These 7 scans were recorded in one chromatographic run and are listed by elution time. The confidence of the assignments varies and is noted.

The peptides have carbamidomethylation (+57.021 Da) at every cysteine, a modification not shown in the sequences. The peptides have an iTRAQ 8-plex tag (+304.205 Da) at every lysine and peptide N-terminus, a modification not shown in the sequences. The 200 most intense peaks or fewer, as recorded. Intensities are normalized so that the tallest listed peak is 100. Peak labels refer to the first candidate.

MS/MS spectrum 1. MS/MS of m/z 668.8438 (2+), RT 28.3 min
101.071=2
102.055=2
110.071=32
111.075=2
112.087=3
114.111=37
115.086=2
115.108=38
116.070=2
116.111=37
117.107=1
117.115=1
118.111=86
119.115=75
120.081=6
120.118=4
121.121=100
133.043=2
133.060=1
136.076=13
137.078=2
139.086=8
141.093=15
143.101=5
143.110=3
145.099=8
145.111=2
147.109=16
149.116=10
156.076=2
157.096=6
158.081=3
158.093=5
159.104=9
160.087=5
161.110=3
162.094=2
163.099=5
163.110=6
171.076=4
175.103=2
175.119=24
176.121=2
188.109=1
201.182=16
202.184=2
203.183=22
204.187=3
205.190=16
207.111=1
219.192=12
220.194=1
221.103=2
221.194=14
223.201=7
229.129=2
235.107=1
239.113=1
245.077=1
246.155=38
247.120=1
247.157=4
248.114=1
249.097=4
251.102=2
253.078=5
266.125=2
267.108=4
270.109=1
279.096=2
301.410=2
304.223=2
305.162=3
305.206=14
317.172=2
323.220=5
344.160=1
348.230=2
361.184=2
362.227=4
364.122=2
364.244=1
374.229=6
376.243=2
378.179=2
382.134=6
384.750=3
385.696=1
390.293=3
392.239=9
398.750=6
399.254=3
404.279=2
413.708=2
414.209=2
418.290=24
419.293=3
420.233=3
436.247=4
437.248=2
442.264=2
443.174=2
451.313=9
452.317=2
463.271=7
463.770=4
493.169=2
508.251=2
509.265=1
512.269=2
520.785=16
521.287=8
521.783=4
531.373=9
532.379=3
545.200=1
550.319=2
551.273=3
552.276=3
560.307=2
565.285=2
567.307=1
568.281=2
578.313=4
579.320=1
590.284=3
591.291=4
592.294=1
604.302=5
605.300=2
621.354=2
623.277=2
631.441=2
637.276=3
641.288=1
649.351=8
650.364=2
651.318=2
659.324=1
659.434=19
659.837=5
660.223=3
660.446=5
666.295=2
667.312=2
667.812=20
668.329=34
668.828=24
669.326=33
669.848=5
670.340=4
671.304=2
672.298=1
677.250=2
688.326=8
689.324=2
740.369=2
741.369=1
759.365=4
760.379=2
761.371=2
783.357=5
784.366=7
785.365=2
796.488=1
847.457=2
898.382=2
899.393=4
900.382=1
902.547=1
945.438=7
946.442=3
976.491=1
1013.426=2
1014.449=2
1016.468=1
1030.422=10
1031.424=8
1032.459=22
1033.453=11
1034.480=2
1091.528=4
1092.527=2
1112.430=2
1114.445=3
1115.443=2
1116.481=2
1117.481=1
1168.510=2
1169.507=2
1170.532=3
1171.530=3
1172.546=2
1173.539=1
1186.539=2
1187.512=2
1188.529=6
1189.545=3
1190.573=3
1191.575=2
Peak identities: y1 +R = 175.119, y2 +A = 246.155, y3 +D = 361.184, y6 +PTE = 688.326, y7 +A = 759.365, y8 +W = 945.438, b1 +S = 392.239, b2 +W = 578.313, b3 +A = 649.351, b5 +PT = 847.457, b6 +E = 976.491, b7 +D = 1091.528, y1-17 = 158.093, y2-17 = 229.129, y3-17 = 344.160, y6-17 = 671.304, b2-18 = 560.307, a1 = 364.244, a2 = 550.319, a3 = 621.354, precursor-18(2+) = 659.837, Imm-E = 102.055, Imm-R-17 = 112.087, reporter ion = 114.111, reporter ion = 115.108, reporter ion = 116.111, reporter ion = 117.107, reporter ion = 117.115, reporter ion = 118.111, reporter ion = 119.115, reporter ion = 120.118, reporter ion = 121.121, y1 iso1 = 176.121, y2 iso1 = 247.157, b2 iso1 = 579.320, y6 iso1 = 689.324, y8 iso1 = 946.442, b7 iso1 = 1092.527
Possible identities:
* SWAPTEDAR (near certain)

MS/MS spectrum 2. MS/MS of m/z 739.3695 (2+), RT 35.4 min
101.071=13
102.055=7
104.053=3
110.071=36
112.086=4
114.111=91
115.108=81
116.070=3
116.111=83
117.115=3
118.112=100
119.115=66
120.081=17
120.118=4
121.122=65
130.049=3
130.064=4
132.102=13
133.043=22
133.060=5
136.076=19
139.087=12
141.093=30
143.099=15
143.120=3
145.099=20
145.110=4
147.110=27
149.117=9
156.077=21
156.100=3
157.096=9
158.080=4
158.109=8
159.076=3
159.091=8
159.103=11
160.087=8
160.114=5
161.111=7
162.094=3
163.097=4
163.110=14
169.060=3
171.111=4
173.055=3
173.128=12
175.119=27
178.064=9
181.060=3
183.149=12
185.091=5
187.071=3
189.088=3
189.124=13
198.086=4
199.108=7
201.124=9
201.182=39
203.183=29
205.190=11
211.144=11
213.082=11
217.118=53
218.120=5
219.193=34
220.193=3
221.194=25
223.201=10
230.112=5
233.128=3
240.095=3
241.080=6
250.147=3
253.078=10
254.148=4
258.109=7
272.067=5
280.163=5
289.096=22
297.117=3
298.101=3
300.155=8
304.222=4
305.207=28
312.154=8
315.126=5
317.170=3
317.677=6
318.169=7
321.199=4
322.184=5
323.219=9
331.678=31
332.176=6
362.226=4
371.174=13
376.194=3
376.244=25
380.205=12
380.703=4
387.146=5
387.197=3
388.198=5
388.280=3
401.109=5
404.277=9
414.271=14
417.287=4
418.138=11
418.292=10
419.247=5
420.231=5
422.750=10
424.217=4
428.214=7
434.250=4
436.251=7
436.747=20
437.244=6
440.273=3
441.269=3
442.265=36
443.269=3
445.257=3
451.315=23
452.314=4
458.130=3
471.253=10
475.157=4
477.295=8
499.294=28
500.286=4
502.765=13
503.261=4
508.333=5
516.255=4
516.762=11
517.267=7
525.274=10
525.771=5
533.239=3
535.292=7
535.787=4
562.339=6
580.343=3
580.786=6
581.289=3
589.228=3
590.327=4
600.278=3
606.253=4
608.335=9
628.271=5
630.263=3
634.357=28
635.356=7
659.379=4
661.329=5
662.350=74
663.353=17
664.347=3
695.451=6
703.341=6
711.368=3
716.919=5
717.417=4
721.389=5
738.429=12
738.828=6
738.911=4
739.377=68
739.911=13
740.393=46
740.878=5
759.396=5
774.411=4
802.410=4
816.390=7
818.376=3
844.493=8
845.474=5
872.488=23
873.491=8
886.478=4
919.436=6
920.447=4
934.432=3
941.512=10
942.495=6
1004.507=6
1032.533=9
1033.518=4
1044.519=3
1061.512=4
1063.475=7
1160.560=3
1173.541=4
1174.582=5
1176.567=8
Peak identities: y1 +L = 132.102, y2 +G = 189.124, y3 +E = 318.169, y5 +CQ = 606.253, y7 +PL = 816.390, b1 +H = 442.265, b2 +G = 499.294, b3 +Y = 662.350, b4 +P = 759.396, b5 +L = 872.488, b5(2+) = 436.747, b6 +C = 1032.533, b6(2+) = 516.762, b7 +Q = 1160.560, b7(2+) = 580.786, y2-18 = 171.111, y3-18 = 300.155, y4-18 = 428.214, y5-17 = 589.228, a1 = 414.271, a3 = 634.357, a5 = 844.493, int. QEG-18 = 297.117, int. QEG = 315.126, int. PLC = 371.174, int. CQE = 418.138, int. CQEG = 475.157, int. PLCQE = 628.271, Imm-Q = 101.071, Imm-E = 102.055, Imm-H = 110.071, Imm-C(cam) = 133.043, Imm-Y = 136.076, reporter ion = 114.111, reporter ion = 115.108, reporter ion = 116.111, reporter ion = 117.115, reporter ion = 118.112, reporter ion = 119.115, reporter ion = 120.118, reporter ion = 121.122, b5(2+) iso1 = 437.244, b1 iso1 = 443.269, b6(2+) iso1 = 517.267, b7(2+) iso1 = 581.289, a3 iso1 = 635.356, b3 iso1 = 663.353, b5 iso1 = 873.491
Possible identities:
* HGYPLCQEGL (near certain)

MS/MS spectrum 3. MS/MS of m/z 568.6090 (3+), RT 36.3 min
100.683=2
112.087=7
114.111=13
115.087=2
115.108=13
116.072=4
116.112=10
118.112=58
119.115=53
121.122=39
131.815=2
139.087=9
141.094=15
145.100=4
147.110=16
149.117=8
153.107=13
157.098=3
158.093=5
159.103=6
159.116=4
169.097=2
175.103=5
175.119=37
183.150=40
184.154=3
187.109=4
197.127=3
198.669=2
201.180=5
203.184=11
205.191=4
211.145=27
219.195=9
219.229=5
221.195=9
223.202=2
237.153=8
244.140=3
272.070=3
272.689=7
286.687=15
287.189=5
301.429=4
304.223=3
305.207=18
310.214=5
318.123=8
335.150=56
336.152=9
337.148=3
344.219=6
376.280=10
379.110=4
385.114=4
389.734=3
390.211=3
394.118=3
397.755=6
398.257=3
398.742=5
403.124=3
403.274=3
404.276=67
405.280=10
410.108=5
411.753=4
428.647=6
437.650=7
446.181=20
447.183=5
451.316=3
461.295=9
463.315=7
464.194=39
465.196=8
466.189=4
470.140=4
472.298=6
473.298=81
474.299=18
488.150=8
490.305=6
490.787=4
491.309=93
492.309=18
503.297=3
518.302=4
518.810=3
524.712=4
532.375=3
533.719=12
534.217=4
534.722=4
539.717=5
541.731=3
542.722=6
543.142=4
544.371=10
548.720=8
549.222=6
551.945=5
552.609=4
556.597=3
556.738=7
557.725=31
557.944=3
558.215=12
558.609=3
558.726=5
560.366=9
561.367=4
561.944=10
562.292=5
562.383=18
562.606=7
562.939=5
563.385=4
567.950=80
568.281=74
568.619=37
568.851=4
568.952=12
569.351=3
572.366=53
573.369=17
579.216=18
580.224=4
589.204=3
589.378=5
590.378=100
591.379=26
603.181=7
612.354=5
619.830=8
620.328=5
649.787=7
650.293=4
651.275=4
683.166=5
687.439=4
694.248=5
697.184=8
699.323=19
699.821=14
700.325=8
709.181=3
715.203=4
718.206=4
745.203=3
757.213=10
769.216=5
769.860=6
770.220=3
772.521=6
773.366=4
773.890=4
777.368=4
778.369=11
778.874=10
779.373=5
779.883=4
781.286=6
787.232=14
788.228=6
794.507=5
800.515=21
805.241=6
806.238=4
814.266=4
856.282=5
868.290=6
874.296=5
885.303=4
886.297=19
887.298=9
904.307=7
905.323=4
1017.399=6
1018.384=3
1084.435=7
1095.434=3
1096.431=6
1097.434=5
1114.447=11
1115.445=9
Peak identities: y1 +R = 175.119, y2 +C = 335.150, y3 +E = 464.194, y4 +D = 579.216, y5 +D[Cation:Al] = 718.206, y6 +S = 805.241, y6(2+) = 403.124, y7 +V = 904.307, y8 +I = 1017.399, y9 +P = 1114.447, y9(2+) = 557.725, b1 +V = 404.276, b2 +S = 491.309, b3 +V = 590.378, b4 +P = 687.439, b5 +I = 800.515, y1-17 = 158.093, y2-17 = 318.123, y3-18 = 446.181, y6-18 = 787.232, y6-18(2+) = 394.118, y7-18 = 886.297, y9-18 = 1096.431, y9-18(2+) = 548.720, b2-18 = 473.298, b3-18 = 572.366, a1 = 376.280, a2 = 463.315, a3 = 562.383, a5 = 772.521, precursor-18(3+) = 562.606, int. SV-18 = 169.097, int. PI-28 = 183.150, int. SV = 187.109, int. VP = 197.127, int. PI = 211.145, int. VPI = 310.214, Imm-R-17 = 112.087, reporter ion = 114.111, reporter ion = 115.108, reporter ion = 116.112, reporter ion = 118.112, reporter ion = 119.115, reporter ion = 121.122, int. PI-28 iso1 = 184.154, y2 iso1 = 336.152, b1 iso1 = 405.280, y3-18 iso1 = 447.183, y3 iso1 = 465.196, b2-18 iso1 = 474.299, b2 iso1 = 492.309, y9-18(2+) iso1 = 549.222, precursor-18(3+) iso1 = 562.939, a3 iso1 = 563.385, b3-18 iso1 = 573.369, y4 iso1 = 580.224, b3 iso1 = 591.379, y6 iso1 = 806.238, y7-18 iso1 = 887.298, y9-18 iso1 = 1097.434, y9 iso1 = 1115.445
Possible identities:
* VSVPIVSDDECR plus an aluminium ion in place of three protons (+23.958 Da), site not determined (very likely)

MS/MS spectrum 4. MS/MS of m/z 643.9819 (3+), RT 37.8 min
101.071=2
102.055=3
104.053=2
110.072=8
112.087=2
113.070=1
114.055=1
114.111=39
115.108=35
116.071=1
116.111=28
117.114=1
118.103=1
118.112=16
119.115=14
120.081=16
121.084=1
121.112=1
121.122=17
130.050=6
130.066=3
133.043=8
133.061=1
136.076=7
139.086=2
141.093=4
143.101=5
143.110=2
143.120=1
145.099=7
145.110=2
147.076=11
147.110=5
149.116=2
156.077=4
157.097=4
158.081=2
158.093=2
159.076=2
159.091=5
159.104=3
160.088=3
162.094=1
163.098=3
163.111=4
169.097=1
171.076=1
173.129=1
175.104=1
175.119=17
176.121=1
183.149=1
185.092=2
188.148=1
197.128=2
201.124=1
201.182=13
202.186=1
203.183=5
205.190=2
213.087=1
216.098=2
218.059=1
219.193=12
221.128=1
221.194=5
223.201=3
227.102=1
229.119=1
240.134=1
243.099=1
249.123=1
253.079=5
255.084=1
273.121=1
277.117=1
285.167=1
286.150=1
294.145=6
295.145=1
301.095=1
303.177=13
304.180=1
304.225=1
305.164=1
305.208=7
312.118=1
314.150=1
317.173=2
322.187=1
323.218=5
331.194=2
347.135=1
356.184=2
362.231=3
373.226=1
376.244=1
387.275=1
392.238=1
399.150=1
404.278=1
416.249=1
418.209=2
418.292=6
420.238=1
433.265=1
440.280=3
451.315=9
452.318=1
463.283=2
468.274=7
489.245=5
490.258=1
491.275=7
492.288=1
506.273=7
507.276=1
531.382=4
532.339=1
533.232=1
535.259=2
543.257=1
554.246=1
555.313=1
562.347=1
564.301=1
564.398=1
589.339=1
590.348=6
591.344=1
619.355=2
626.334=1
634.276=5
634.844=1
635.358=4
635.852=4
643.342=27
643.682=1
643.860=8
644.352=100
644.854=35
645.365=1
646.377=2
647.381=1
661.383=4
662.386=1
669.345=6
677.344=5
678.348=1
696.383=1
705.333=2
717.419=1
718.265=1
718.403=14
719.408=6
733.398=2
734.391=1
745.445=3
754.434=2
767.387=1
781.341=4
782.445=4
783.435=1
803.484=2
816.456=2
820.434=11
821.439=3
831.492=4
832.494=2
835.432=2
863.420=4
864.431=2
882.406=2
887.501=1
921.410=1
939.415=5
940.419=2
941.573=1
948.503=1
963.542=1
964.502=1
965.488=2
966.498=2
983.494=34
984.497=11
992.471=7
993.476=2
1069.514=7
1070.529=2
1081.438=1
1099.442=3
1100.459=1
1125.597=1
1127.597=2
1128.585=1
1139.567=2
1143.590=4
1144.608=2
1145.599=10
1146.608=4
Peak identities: y1 +R = 175.119, y2 +Q = 303.177, y3 +N[Deamidated] = 418.209, y4 +D = 533.232, y5 +T = 634.276, y6 +F = 781.341, y7 +T = 882.406, y8 +G = 939.415, y9 +C = 1099.442, b1 +G = 362.231, b2 +E = 491.275, b3 +V = 590.348, b4 +A = 661.383, b5 +G = 718.403, b6 +L = 831.492, y1-17 = 158.093, y2-18 = 285.167, y2-17 = 286.150, y8-18 = 921.410, y9-18 = 1081.438, a2 = 463.283, a3 = 562.347, Imm-Q = 101.071, Imm-E = 102.055, Imm-R-17 = 112.087, Imm-C(cam) = 133.043, reporter ion = 114.111, reporter ion = 115.108, reporter ion = 116.111, reporter ion = 117.114, reporter ion = 118.103, reporter ion = 118.112, reporter ion = 119.115, reporter ion = 121.112, reporter ion = 121.122, y1 iso1 = 176.121, y2 iso1 = 304.180, b4 iso1 = 662.386, b5 iso1 = 719.408, b6 iso1 = 832.494, y8 iso1 = 940.419
Possible identities:
* GEVAGLCGTFTDN[Deamidated]QR (near certain)

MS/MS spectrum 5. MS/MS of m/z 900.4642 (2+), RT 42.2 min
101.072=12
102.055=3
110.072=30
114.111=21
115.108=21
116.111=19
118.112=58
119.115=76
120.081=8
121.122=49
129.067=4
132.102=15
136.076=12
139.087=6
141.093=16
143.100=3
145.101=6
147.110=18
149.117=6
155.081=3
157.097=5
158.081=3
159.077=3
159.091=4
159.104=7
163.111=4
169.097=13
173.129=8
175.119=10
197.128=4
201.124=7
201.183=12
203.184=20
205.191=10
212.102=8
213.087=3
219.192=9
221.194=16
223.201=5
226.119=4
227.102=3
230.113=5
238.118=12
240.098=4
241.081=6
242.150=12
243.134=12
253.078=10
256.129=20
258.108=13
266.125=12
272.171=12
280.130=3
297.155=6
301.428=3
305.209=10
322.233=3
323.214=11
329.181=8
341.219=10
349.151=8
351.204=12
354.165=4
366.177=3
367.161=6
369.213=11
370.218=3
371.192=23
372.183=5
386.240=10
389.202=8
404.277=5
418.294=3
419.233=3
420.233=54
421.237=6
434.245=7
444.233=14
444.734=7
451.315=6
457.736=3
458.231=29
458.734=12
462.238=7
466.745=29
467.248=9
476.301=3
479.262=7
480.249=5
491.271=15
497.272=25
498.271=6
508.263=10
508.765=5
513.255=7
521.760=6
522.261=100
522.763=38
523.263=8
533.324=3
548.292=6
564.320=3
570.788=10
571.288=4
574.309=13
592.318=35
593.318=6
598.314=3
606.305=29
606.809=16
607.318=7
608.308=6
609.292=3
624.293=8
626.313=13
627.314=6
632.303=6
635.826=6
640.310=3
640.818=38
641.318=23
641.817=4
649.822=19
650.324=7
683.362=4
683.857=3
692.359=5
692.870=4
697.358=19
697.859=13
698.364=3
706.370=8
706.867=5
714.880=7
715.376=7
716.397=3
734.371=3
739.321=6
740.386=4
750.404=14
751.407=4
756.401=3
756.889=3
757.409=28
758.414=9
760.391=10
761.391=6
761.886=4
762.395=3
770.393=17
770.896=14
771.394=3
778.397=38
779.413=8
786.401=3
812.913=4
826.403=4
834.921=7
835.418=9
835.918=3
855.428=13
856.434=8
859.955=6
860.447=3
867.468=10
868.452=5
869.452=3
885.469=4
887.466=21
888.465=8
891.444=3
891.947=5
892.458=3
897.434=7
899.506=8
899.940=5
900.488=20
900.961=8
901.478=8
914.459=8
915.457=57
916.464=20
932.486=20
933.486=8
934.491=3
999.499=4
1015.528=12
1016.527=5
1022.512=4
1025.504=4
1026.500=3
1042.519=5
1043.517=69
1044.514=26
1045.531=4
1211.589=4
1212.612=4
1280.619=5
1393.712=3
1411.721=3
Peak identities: y1 +L = 132.102, y3 +QE = 389.202, y7 = 757.409, y8 +Q = 885.469, y9 +H = 1022.512, b1 +D = 420.233, b2 +A = 491.271, b3 +T = 592.318, b4 +W = 778.397, b5 +H = 915.457, b6 +Q = 1043.517, b6(2+) = 522.261, b7(2+) +P = 570.788, b8 +A = 1211.589, b8(2+) = 606.305, b9(2+) +S = 649.822, b10 +L = 1411.721, b10(2+) = 706.370, b11(2+) +Q = 770.393, b12(2+) +E = 834.921, y2-18 = 243.134, y3-18 = 371.192, y7-17 = 740.386, b3-18 = 574.309, b4-18 = 760.391, b5-18 = 897.434, b6-18 = 1025.504, b6-18(2+) = 513.255, b9-18 = 1280.619, b9-18(2+) = 640.818, b10-18 = 1393.712, b10-18(2+) = 697.358, b12-17(2+) = 826.403, a3 = 564.320, a4 = 750.404, a5 = 887.466, a6 = 1015.528, precursor-18(2+) = 891.444, precursor-17(2+) = 891.947, int. AS = 159.077, int. PA = 169.097, int. SL-28 = 173.129, int. SL = 201.124, int. QP = 226.119, int. QE-28 = 230.113, int. PAS-18 = 238.118, int. QE-18 = 240.098, int. LQ = 242.150, int. PAS = 256.129, int. QE = 258.108, int. HQ = 266.125, int. QPA = 297.155, int. SLQ = 329.181, int. PASL = 369.213, int. PASLQ = 497.272, int. PASLQE = 626.313, Imm-Q = 101.072, Imm-E = 102.055, Imm-H = 110.072, Imm-W = 159.091, whole tag = 305.209, reporter ion = 114.111, reporter ion = 115.108, reporter ion = 116.111, reporter ion = 118.112, reporter ion = 119.115, reporter ion = 121.122, int. PASL iso1 = 370.218, b1 iso1 = 421.237, int. PASLQ iso1 = 498.271, b6(2+) iso1 = 522.763, b6(2+) iso2 = 523.263, b7(2+) iso1 = 571.288, b3 iso1 = 593.318, b8(2+) iso1 = 606.809, int. PASLQE iso1 = 627.314, b9-18(2+) iso1 = 641.318, b9-18(2+) iso2 = 641.817, b9(2+) iso1 = 650.324, b10-18(2+) iso1 = 697.859, b10-18(2+) iso2 = 698.364, b10(2+) iso1 = 706.867, a4 iso1 = 751.407, y7 iso1 = 758.414, b4-18 iso1 = 761.391, b4-18 iso2 = 762.395, b11(2+) iso1 = 770.896, b11(2+) iso2 = 771.394, b12(2+) iso1 = 835.418, b12(2+) iso2 = 835.918, a5 iso1 = 888.465, b5 iso1 = 916.464, a6 iso1 = 1016.527, b6-18 iso1 = 1026.500, b6 iso1 = 1044.514
Possible identities:
* DATWHQPASLQEL (near certain)

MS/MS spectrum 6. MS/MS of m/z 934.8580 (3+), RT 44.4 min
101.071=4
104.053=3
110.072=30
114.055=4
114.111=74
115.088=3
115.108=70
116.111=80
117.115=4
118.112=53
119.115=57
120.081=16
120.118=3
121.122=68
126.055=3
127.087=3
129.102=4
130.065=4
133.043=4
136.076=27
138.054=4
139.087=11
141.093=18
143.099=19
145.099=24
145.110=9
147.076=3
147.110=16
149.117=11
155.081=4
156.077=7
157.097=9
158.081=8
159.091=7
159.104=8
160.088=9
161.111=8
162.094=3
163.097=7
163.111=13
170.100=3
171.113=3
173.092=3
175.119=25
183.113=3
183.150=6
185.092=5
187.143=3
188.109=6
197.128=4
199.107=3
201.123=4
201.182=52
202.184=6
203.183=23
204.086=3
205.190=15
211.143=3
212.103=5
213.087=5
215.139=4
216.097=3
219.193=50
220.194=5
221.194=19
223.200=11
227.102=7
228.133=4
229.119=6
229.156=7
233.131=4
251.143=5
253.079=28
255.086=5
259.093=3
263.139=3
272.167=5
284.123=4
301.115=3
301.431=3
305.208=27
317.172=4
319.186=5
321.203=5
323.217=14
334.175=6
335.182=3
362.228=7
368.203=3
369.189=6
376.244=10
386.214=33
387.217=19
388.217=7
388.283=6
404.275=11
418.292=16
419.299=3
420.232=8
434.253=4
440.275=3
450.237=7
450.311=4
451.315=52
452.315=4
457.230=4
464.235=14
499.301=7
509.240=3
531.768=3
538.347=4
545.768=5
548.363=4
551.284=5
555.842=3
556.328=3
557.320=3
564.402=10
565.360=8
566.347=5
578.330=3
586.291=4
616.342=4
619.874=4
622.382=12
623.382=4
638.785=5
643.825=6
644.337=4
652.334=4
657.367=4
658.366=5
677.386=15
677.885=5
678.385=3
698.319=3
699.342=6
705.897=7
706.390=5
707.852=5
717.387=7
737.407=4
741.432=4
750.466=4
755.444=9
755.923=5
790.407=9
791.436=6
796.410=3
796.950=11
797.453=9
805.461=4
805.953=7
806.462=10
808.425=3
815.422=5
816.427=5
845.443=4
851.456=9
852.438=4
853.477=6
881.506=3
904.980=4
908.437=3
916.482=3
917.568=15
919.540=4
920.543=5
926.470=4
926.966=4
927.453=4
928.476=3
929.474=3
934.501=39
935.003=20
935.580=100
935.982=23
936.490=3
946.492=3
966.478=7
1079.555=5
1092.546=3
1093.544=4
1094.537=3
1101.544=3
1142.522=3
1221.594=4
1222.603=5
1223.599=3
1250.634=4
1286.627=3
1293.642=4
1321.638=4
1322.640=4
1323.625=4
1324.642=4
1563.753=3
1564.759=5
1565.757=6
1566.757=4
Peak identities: y1 +K = 451.315, y2 +N = 565.360, y3 +G = 622.382, y4 +N[Deamidated] = 737.407, y5 +N = 851.456, y6 +D = 966.478, y7 +L = 1079.555, b3(2+) +MKE = 499.301, b4(2+) +I = 555.842, b5(2+) +Q = 619.874, b6(2+) +D = 677.386, b7(2+) +G = 705.897, b9(2+) +VT = 805.953, y7-17(2+) = 531.768, b9-18(2+) = 796.950, Imm-Q = 101.071, Imm-M = 104.053, reporter ion = 114.111, reporter ion = 115.108, reporter ion = 116.111, reporter ion = 117.115, reporter ion = 118.112, reporter ion = 119.115, reporter ion = 120.118, reporter ion = 121.122, y1 iso1 = 452.315, y3 iso1 = 623.382, b6(2+) iso1 = 677.885, b6(2+) iso2 = 678.385, b9-18(2+) iso1 = 797.453, b9(2+) iso1 = 806.462
Possible identities:
* MKEIQDGVTLLDNN[Deamidated]GNK (likely)
* MKEIQDGVTLLDN[Deamidated]NGNK (long shot)
These differ only in where the modification sits.

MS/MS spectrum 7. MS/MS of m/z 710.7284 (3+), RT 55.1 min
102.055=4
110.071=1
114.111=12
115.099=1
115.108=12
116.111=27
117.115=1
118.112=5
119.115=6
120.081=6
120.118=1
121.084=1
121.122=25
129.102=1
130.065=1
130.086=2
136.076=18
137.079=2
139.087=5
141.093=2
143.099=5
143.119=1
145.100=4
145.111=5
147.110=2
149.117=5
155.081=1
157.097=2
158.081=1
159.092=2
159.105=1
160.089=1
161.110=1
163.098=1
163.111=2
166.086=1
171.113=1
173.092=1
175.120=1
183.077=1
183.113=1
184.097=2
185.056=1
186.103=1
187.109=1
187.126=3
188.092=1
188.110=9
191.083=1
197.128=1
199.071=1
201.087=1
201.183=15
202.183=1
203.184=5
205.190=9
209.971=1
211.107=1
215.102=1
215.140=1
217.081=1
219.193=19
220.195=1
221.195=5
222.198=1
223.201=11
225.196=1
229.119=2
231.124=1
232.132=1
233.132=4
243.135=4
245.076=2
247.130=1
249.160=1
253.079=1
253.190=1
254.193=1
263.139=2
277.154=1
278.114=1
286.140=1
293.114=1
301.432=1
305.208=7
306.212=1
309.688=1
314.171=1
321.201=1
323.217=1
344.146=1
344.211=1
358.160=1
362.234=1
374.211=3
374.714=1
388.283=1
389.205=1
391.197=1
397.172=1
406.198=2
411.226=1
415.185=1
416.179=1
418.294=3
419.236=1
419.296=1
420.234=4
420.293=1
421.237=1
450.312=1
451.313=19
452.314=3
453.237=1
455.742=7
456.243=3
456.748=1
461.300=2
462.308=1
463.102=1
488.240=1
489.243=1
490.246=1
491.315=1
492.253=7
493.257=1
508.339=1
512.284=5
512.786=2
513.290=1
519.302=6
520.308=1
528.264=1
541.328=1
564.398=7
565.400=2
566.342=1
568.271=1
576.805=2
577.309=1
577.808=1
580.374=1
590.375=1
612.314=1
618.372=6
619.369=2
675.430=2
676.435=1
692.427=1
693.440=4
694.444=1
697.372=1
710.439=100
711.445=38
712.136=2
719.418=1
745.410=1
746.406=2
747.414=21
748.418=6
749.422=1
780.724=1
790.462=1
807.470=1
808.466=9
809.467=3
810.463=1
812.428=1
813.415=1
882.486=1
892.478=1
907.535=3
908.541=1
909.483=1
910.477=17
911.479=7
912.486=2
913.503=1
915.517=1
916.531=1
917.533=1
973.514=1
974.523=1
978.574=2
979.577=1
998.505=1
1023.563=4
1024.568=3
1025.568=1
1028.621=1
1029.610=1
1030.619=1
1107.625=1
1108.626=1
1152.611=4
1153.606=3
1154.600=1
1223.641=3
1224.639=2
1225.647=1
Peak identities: y1 +K = 451.313, y2 +L = 564.398, y3 +E = 693.440, y4 +D = 808.466, y5 +V = 907.535, y6 +A = 978.574, y7 +E = 1107.625, b1 +D = 420.234, b2 +V = 519.302, b3 +V = 618.372, b4 +E = 747.414, b5 +Y = 910.477, b6 +L = 1023.563, b7 +E = 1152.611, b8 +A = 1223.641, y3-18 = 675.430, y4-18 = 790.462, b5-18 = 892.478, a2 = 491.315, a3 = 590.375, a4 = 719.418, a5 = 882.486, int. AVD = 286.140, int. LEA = 314.171, int. VDE = 344.146, int. DEL = 358.160, int. EYL = 406.198, Imm-E = 102.055, Imm-Y = 136.076, whole tag = 305.208, reporter ion = 114.111, reporter ion = 115.108, reporter ion = 116.111, reporter ion = 117.115, reporter ion = 118.112, reporter ion = 119.115, reporter ion = 120.118, reporter ion = 121.122, Imm-Y iso1 = 137.079, whole tag iso1 = 306.212, b1 iso1 = 421.237, y1 iso1 = 452.314, b2 iso1 = 520.308, y2 iso1 = 565.400, y3-18 iso1 = 676.435, y3 iso1 = 694.444, b4 iso1 = 748.418, b4 iso2 = 749.422, y4 iso1 = 809.467, y5 iso1 = 908.541, b5 iso1 = 911.479, b5 iso2 = 912.486, y6 iso1 = 979.577, b6 iso1 = 1024.568, b6 iso2 = 1025.568, y7 iso1 = 1108.626, b7 iso1 = 1153.606, b7 iso2 = 1154.600, b8 iso1 = 1224.639, b8 iso2 = 1225.647
Possible identities:
* DVVEYLEAVDELK (likely)

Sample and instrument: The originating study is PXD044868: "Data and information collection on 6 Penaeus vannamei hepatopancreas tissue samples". Species: Penaeus vannamei. Conditions of this sample: material: hepatopancreas; treatment: white spot syndrome virus infection; time: 12 h post infection. The enzyme used for digestion was trypsin. Measured on Q Exactive HF.